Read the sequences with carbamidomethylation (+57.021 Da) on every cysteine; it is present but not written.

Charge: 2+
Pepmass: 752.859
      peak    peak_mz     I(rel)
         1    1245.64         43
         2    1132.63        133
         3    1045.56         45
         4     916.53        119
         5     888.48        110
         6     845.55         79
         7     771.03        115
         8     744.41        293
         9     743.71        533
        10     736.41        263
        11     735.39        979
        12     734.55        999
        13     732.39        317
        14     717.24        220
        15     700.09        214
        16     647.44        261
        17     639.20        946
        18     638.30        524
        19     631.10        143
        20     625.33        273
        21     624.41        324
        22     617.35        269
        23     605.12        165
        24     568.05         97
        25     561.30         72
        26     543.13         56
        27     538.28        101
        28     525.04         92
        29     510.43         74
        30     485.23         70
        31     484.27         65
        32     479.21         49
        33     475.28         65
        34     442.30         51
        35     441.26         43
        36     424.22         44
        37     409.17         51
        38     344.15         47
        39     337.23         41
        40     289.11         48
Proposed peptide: EDKSEAIDGNGEIK [high, 99%]
Formula: C61H101N17O27
Matched intensity: 23%
From protein: Transcription regulatory protein SNF2 (SNF2, P22082)
Taxon: Saccharomyces cerevisiae
Neutral mass: 1503.703 Da
Identified fragments:
442.30	b4-H2O
561.30	a5
617.35	y6
631.10	y12++
732.39	y7
743.71	precursor-H2O++
845.55	y8
888.48	b8
916.53	y9
1045.56	y10
1132.63	y11
1245.64	b12

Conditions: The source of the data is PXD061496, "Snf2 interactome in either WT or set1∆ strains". In terms of species, the sample is from Saccharomyces cerevisiae. The study asks whether the histone H3K4 methyltransferase complex SET1C/COMPASS interacts with and methylates the SWI/SNF remodeler subunit Snf2 in vivo. GFP-tagged Snf2 was affinity-purified with GFP nanobodies from wild-type and set1 deletion yeast strains (three biological replicates each, plus untagged controls), and co-purifying proteins and modifications were identified by LC-MS/MS. Experimental condition: material: Snf2-GFP affinity purification; extract: GFP nanobody pull-down, in-gel trypsin digest. Peptides were produced with trypsin as the protease. Tandem mass spectra were obtained on Orbitrap Fusion. Fragment tolerance: 0.5 m/z.